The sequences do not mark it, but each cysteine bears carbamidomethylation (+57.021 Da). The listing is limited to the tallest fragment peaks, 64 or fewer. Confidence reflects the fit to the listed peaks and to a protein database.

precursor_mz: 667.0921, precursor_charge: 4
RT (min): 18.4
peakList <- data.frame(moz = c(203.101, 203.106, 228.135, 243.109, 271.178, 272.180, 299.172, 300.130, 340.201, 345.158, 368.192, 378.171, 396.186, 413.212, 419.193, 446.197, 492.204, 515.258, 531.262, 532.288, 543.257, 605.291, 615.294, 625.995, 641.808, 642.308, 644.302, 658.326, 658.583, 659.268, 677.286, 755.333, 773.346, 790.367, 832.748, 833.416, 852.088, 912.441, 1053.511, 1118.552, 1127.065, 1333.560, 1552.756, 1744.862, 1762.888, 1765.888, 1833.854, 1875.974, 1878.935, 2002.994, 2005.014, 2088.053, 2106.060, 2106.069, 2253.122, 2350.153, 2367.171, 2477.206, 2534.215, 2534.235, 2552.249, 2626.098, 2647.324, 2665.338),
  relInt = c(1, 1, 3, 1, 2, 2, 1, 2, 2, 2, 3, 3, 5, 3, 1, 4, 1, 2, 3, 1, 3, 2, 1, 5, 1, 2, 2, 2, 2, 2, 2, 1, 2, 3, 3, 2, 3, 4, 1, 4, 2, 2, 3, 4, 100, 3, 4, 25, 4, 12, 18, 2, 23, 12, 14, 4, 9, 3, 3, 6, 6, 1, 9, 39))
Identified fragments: 531.262 -> y4, 912.441 -> y7 +PFH, 641.808 -> y10++ +PIC, 1552.756 -> y12 +NR, 833.416 -> y13++ +I, 1762.888 -> y14 +P, 1875.974 -> y15 +I, 625.995 -> y15+++, 2005.014 -> y16 +E, 2106.069 -> y17 +T, 2253.122 -> y18 +F, 1127.065 -> y18++, 2367.171 -> y19 +N, 2552.249 -> y22 +GGA, 228.135 -> b3 +LGG, 299.172 -> b4 +A, 413.212 -> b5 +N, 790.367 -> b8 +FTE, 2088.053 -> y17-H2O, 1118.552 -> y18-NH3++, 2350.153 -> y19-NH3, 2477.206 -> y21-H2O, 2534.235 -> y22-H2O, 396.186 -> b5-NH3, 543.257 -> b6-NH3, 644.302 -> b7-NH3, 773.346 -> b8-NH3, 271.178 -> a4, 2665.338 -> precursor, 243.109 -> internal NQ, 300.130 -> internal GGAN, 492.204 -> internal NFTE, 615.294 -> internal PICPF, 642.308 -> y10++ 13C
Proposed peptide: LGGANFTEIPINRPICPFHNNQR [99%]
Mods: only the fixed ones
Elemental formula: C117H181N37O33S
Theoretical neutral mass: 2664.3343 Da
Matched intensity: 73%
Backbone bonds with an ion: 13 of 22
Protein match: Catalase (Amuc_2070, B2UPA8)
Neutral mass: 2664.339 Da
Residues the ladder does not order: N12-R13, P14-C16, P17-H19, N20-R23

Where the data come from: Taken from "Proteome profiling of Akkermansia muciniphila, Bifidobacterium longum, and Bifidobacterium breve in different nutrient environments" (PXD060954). The sample was taken from Akkermansia muciniphila ATCC BAA-835. Enzyme used for proteolysis: trypsin. Spectra were acquired on timsTOF Pro.